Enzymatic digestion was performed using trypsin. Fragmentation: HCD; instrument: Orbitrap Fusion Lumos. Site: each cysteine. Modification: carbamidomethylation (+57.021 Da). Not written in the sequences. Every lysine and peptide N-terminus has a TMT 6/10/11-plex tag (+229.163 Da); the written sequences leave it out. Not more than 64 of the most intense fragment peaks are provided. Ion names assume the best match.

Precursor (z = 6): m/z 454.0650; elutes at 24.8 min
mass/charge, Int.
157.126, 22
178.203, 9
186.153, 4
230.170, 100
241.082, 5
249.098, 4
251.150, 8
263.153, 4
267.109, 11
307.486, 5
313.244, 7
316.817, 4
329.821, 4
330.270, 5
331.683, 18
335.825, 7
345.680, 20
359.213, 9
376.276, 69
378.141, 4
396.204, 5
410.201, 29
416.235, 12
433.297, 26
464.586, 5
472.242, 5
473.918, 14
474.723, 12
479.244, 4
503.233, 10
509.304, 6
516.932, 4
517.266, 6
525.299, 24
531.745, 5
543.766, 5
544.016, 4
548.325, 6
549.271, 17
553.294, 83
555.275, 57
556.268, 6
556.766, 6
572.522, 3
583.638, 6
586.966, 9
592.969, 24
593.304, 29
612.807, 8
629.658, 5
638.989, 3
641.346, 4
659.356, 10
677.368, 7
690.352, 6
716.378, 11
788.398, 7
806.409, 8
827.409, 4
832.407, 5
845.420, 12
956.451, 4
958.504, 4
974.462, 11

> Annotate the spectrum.
| m/z | ion |
|---|---|
| 376.276 | y1 +K |
| 433.297 | y2 +G |
| 548.325 | y3 +D |
| 677.368 | y4 +E |
| 806.409 | y5 +E |
| 472.242 | y6²⁺ +H |
| 359.213 | b1 +E |
| 416.235 | b2 +G |
| 553.294 | b3 +H |
| 690.352 | b4 +H |
| 345.680 | b4²⁺ |
| 410.201 | b5²⁺ +E |
| 474.723 | b6²⁺ +E |
| 316.817 | b6³⁺ |
| 503.233 | b7²⁺ +G |
| 335.825 | b7³⁺ |
| 531.745 | b8²⁺ +G |
| 473.918 | b9³⁺ +K |
| 516.932 | b10³⁺ +E |
| 832.407 | b11²⁺ +D |
| 555.275 | b11³⁺ |
| 592.969 | b12³⁺ +L |
| 659.356 | y4-H2O |
| 788.398 | y5-H2O |
| 525.299 | a3 |
| 249.098 | internal-HE-H2O |
| 251.150 | internal-LH |
| 267.109 | internal-HE |
| 230.170 | intact tag |
| 517.266 | b10³⁺ iso1 |
| 593.304 | b12³⁺ iso1 |

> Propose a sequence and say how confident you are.
EGHHEEGGKEDLHEEDGK (prob. 0.99)

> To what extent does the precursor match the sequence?
The error is +0.4 ppm relative to the theoretical m/z of 454.0648.

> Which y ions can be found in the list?
y1, y2, y3, y4, y5 and y6.

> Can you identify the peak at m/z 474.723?
The peak at m/z 474.723 is b6²⁺: the first 6 residues (EGHHEE), charge 2+.